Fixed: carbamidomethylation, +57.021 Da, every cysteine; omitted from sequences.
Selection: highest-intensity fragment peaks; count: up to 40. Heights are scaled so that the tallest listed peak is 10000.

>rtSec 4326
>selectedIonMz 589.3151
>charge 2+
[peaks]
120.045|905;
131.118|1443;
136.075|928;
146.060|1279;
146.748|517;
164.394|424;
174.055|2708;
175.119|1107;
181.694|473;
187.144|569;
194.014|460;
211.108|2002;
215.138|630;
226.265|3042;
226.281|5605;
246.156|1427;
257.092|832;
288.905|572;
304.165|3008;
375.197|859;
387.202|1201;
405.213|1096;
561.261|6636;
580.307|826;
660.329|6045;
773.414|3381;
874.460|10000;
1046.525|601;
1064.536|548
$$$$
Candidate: LW(kyn)TLVGEEAR - very likely
Modifications: oxidation to kynurenine on W2
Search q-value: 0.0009
Protein's organism: Chlamydomonas reinhardtii
Neutral mass: 1176.616 Da
Labelled peaks: y1 (175.119), int TL-CO (187.144), int TL (215.138), y2 (246.156), b2 (304.165), y3 (375.197), b3-H2O (387.202), b3 (405.213), y5 (561.261), parent-H2O²⁺ (580.307), y6 (660.329), y7 (773.414), y8 (874.460), y9-H2O (1046.525), y9 (1064.536)

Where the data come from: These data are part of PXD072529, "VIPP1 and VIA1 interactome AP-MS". The study's record names Synechocystis sp. PCC 6803 and Chlamydomonas reinhardtii. Experimental condition: extract: co-immunoprecipitation eluate, in-gel trypsin digest. Enzymatic digestion was performed using trypsin. Fragmentation was carried out by HCD.